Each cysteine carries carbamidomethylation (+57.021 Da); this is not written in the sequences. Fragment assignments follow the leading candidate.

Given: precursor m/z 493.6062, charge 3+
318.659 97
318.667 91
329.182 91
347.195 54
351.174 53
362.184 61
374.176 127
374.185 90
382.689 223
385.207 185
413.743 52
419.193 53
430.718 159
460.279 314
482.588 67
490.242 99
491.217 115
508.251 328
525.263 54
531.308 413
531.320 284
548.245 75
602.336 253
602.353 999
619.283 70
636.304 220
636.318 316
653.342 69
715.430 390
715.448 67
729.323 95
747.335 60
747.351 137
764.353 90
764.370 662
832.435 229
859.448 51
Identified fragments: 347.195 is y3, 460.279 is y4, 531.308 is y5, 602.353 is y6, 715.430 is y7, 508.251 is b4, 636.304 is b5, 318.659 is b5^2+, 764.370 is b6, 382.689 is b6^2+, 329.182 is y3-H2O, 413.743 is y8-NH3^2+, 362.184 is b3-NH3, 490.242 is b4-H2O, 491.217 is b4-NH3, 619.283 is b5-NH3, 747.335 is b6-NH3, 374.176 is b6-NH3^2+, 859.448 is b7-H2O, 430.718 is b7-NH3^2+, 385.207 is AALE internal
Match: QHLEQQLAALEAK - 0.99
Modified residues: none | Chemical formula: C64H107N19O21 | Precursor error: +5.3 ppm | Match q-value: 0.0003 | Observed mass: 1477.797 Da | Order not shown by the fragments: Q1-E4, E11-K13

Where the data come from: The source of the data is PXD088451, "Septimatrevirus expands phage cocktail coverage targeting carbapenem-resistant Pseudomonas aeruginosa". Digestion of the proteins employed trypsin. The measurements were made on timsTOF HT.